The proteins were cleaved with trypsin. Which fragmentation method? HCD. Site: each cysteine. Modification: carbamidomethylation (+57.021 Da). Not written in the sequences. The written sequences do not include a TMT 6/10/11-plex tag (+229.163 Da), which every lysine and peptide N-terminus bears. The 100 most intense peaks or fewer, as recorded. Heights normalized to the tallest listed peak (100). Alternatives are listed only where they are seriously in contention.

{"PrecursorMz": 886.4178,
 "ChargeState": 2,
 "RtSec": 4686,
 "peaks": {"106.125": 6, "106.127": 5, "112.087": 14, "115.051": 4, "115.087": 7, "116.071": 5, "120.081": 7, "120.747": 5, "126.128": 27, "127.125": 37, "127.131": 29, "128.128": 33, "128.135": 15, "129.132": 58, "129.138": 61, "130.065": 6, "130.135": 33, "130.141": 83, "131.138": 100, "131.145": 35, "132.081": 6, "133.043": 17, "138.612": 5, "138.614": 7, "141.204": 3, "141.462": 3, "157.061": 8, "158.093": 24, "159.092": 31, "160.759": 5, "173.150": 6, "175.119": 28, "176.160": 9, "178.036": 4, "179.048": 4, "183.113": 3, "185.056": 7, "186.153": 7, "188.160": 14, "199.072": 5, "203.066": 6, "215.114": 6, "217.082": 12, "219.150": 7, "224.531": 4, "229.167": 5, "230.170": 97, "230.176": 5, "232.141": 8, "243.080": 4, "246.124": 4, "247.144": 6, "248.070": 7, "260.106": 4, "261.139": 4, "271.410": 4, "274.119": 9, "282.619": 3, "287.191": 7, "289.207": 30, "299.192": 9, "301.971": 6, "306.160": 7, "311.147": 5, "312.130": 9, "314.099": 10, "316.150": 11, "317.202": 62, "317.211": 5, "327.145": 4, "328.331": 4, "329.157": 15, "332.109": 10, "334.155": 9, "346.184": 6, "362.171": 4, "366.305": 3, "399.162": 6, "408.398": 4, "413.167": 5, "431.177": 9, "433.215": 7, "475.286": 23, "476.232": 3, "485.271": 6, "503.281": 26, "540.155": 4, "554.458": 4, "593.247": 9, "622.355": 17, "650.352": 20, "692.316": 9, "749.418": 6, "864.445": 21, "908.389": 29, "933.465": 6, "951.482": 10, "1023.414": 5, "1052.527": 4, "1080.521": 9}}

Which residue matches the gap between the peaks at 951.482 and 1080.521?
The interval measures 129.039 and matches glutamate (E), residue mass 129.043.

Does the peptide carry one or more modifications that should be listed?
No, nothing to report.

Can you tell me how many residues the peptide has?
It has 13 residues.

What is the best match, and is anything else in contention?
SWFVDSEVCSNGR (99%)

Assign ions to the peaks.
- y1, 175.119
- y2, 232.141
- y3, 346.184
- y4, 433.215
- y5, 593.247
- y6, 692.316
- y8, 908.389
- y9, 1023.414
- b1, 317.202
- b2, 503.281
- b3, 650.352
- b4, 749.418
- b5, 864.445
- b6, 951.482
- b7, 1080.521
- y1-NH3, 158.093
- y2-NH3, 215.114
- y3-NH3, 329.157
- b2-H2O, 485.271
- b6-H2O, 933.465
- a1, 289.207
- a2, 475.286
- a3, 622.355
- a7, 1052.527
- internal-DS-H2O, 185.056
- internal-SE-H2O, 199.072
- internal-DS, 203.066
- internal-SE, 217.082
- internal-FV-CO, 219.150
- internal-FV, 247.144
- internal-CS, 248.070
- internal-VC, 260.106
- internal-WF-CO, 306.160
- internal-DSE-H2O, 314.099
- internal-SEV, 316.150
- internal-DSE, 332.109
- internal-WF, 334.155
- internal-FVD, 362.171
- internal-VDSE, 431.177
- imm. R-NH3, 112.087
- imm. F, 120.081
- imm. C(cam), 133.043
- imm. W, 159.092
- whole tag, 230.170
- tag reporter, 126.128
- tag reporter, 127.125
- tag reporter, 127.131
- tag reporter, 128.128
- tag reporter, 128.135
- tag reporter, 129.132
- tag reporter, 129.138
- tag reporter, 130.135
- tag reporter, 130.141
- tag reporter, 131.138
- tag reporter, 131.145